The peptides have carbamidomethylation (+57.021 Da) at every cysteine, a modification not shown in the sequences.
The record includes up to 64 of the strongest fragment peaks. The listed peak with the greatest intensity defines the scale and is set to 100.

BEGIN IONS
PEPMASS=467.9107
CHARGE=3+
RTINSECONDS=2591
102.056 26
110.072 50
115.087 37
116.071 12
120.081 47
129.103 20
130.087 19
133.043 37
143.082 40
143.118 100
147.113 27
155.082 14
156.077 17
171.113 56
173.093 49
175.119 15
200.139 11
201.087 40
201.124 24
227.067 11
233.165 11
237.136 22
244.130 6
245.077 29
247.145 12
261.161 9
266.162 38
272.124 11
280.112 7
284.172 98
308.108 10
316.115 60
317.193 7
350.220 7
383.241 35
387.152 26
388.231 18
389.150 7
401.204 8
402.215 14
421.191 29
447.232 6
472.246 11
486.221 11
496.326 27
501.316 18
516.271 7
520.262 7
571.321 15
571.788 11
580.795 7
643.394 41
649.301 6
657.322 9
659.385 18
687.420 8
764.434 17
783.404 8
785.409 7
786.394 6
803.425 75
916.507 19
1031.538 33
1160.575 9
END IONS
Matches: {"VAAEDICFLVHK": "high, 99%"}
Molecular formula: C63H100N16O18S
Calculated mass: 1400.7122 Da
Bond coverage: 10 of 11
Protein match: NAD-dependent epimerase/dehydratase domain-containing protein (FUG_LOCUS55098, A0A679NTN5)
Organism: Gibberella zeae
Residues the ladder does not order: V1-A2
Fragment assignments: imm(E) 102.056, imm(H) 110.072, AA-CO internal 115.087, imm(F) 120.081, y(1)-H2O 129.103, y(1)-NH3 130.087, imm(C(cam)) 133.043, AA internal 143.082, a(2) 143.118, y(1) 147.113, b(2) 171.113, AE-CO internal 173.093, AE internal 201.087, ED-H2O internal 227.067, FL-CO internal 233.165, VH internal 237.136, ED internal 245.077, FL internal 261.161, y(2)-H2O 266.162, AAE internal 272.124, CF-CO internal 280.112, y(2) 284.172, CF internal 308.108, AED internal 316.115, LVH internal 350.220, y(3) 383.241, AAED internal 387.152, DIC internal 389.150, y(6)++ 402.215, ICF internal 421.191, b(5) 486.221, y(4) 496.326, y(8)++ 516.271, CFLV internal 520.262, y(9)-H2O++ 571.788, y(9)++ 580.795, y(5) 643.394, y(6)-NH3 786.394, y(6) 803.425, y(7) 916.507, y(8) 1031.538, y(9) 1160.575

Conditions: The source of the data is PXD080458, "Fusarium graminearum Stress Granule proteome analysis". The biological material was derived from Fusarium graminearum. Recorded for this sample: extract: stress granule-enriched fraction. enzyme=trypsin. The instrument used was Q Exactive.